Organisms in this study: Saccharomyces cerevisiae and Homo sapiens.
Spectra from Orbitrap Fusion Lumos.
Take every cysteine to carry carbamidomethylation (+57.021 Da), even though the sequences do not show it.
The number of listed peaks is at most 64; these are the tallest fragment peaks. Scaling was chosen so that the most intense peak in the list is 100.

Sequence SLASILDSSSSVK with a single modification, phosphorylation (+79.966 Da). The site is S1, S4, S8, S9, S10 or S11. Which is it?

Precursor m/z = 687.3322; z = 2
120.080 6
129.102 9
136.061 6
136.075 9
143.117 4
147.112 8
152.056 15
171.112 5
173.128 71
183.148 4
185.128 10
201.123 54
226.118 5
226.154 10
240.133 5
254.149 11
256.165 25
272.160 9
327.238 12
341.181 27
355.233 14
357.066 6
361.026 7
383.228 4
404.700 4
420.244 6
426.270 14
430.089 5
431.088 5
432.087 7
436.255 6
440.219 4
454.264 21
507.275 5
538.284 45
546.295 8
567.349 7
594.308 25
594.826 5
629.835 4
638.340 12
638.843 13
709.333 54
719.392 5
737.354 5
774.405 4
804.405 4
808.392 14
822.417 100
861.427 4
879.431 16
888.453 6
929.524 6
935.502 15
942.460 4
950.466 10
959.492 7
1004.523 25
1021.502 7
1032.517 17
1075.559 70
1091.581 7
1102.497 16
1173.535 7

S4 fits b2 at 201.123, b3 at 272.160 and y10 at 1102.497; the alternative, S1, fails to. The fragment evidence, y6 at 594.308, y7 at 709.333 and y8 at 822.417, agrees with S4 but not with S8. S4 accounts for y6 at 594.308, y7 at 709.333 and y8 at 822.417, which S9 cannot do. The site turns out to be S4: SLAS[Phospho]ILDSSSSVK.

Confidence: 0.99
Fragment annotation: 147.112 = y1, 420.244 = y4, 507.275 = y5, 594.308 = y6, 709.333 = y7, 822.417 = y8, 935.502 = y9, 1102.497 = y10, 1173.535 = y11, 201.123 = b2, 272.160 = b3, 129.102 = y1-H2O, 804.405 = y8-H2O, 1004.523 = y10-H3PO4, 1075.559 = y11-H3PO4, 538.284 = y11-H3PO4++, 594.826 = y12-H3PO4++, 254.149 = b3-H2O, 341.181 = b4-H3PO4, 454.264 = b5-H3PO4, 567.349 = b6-H3PO4, 173.128 = a2, 638.340 = parent-H3PO4++, 185.128 = LA internal, 638.843 = parent-H3PO4++ isotope